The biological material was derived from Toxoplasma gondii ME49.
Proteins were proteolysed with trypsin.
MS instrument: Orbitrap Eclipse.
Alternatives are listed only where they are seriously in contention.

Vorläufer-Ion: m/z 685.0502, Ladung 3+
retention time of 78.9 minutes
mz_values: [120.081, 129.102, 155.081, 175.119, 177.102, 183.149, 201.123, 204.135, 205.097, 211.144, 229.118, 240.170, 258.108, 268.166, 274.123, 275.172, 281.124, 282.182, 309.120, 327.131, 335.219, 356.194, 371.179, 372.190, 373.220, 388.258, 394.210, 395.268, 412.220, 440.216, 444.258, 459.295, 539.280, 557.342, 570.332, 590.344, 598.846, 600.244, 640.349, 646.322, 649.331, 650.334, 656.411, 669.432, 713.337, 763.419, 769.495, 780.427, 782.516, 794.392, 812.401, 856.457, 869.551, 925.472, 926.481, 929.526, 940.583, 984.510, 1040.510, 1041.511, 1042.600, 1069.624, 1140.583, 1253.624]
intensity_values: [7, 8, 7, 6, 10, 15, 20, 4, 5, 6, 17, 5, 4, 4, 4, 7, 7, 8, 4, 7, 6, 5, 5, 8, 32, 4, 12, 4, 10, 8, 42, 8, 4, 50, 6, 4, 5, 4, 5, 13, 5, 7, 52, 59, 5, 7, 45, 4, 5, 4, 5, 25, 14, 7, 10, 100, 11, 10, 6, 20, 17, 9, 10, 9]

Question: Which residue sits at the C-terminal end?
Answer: Lysine (K)

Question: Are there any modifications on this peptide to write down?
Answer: No modifications to list.

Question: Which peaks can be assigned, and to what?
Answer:
y2 +GK 204.135
y3 +A 275.172
y4 +L 388.258
y5 +A 459.295
y7 +PI 669.432
y7²⁺ 335.219
y8 +I 782.516
y9 +S 869.551
y10 +A 940.583
y11 +E 1069.624
b2 +GF 205.097
b6 646.322
b7²⁺ +P 372.190
b8 +I 856.457
b9 +Q 984.510
y1-H2O 129.102
y12-H2O²⁺ 590.344
b12-H2O 1253.624
a2 177.102
PIA internal 282.182
IPIA internal 395.268
PIQEA internal 539.280
imm F 120.081

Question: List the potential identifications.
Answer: GFEKPSPIQEASIPIALAGK (secure, 99%)

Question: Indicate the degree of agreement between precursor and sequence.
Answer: The error is +1.6 ppm, given a calculated m/z of 685.0491.